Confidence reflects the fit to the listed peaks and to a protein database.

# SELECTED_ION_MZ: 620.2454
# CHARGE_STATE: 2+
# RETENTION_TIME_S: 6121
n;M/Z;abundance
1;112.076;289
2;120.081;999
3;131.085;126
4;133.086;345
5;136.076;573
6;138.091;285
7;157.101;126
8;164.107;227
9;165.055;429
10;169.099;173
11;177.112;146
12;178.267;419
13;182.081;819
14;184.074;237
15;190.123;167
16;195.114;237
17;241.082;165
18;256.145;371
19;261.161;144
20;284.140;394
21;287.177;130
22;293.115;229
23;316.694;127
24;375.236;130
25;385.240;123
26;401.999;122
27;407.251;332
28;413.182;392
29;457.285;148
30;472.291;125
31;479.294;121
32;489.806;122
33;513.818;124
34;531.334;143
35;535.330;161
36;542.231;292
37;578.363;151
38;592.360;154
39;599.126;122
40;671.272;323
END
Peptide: [-17.0265]-QEFPWEEEY [probable]
Modified residues: cyclisation to pyroglutamate on the N-terminus | Molecular formula: C59H70N10O20 | Theoretical neutral mass: 1238.4768 Da | Error: -0.4 ppm | Share of listed intensity explained: 34% | Cleavages seen: 3 of 8 | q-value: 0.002 | Source protein: FIGNL1-interacting regulator of recombination and mitosis (FIRRM, Q9NSG2) | Residues: 796-804 | Organism: Homo sapiens | Measured neutral mass: 1238.476 Da
What each peak is: 120.081 (F immonium), 136.076 (Y immonium), 182.081 (y(1)), 241.082 (b(2)), 293.115 (y(2)-H2O), 413.182 (int(PWE)), 671.272 (b(5))

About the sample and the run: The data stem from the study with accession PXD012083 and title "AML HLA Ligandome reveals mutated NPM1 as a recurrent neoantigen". The specimen is from Homo sapiens. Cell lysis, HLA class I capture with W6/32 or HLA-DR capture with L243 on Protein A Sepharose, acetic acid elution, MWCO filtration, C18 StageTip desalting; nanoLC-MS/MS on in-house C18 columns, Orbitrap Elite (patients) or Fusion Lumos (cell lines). Conditions of this sample: clinical group: acute myeloid leukemia; extract: HLA-bound peptides (immunoprecipitation). Enzyme field: none; sample not digested. Fragmentation type: HCD.